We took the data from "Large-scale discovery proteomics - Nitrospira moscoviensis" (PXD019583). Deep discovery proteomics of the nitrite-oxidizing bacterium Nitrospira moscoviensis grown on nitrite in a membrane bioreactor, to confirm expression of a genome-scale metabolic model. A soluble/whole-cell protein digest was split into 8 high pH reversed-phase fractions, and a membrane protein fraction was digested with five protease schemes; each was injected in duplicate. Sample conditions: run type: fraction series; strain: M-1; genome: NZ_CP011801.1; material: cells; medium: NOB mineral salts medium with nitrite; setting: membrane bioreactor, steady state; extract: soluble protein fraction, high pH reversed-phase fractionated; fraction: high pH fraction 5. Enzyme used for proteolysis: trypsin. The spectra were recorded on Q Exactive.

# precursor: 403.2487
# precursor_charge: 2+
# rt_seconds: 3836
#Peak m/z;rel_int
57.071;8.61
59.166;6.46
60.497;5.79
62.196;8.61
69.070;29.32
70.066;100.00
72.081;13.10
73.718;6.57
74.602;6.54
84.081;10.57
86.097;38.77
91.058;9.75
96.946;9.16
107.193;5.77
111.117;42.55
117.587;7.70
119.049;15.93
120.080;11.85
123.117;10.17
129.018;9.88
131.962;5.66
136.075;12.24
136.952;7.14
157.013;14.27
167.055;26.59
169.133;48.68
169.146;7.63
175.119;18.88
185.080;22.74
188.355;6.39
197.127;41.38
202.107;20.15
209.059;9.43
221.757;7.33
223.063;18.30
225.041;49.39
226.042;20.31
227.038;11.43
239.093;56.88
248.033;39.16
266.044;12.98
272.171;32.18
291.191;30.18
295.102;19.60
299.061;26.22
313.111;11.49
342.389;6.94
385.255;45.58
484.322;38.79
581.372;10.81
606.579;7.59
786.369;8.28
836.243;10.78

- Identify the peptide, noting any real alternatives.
  (pyro)-QIPVIPR
Conf.: 99%
Other possibilities: none in contention

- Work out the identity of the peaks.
  175.119 [y1] | 272.171 [y2] | 385.255 [y3] | 484.322 [y4] | 581.372 [y5] | 291.191 [y5^2] | 197.127 [a2] | 70.066 [imm P] | 72.081 [imm V] | 86.097 [imm L/I]

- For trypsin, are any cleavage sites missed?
  No.

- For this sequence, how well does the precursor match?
  The theoretical value, m/z 403.2502, yields a relative error of -3.6 ppm.

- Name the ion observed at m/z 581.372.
  The peak at m/z 581.372 comes from y5, that is, the last 5 residues (PVIPR), charge 1+.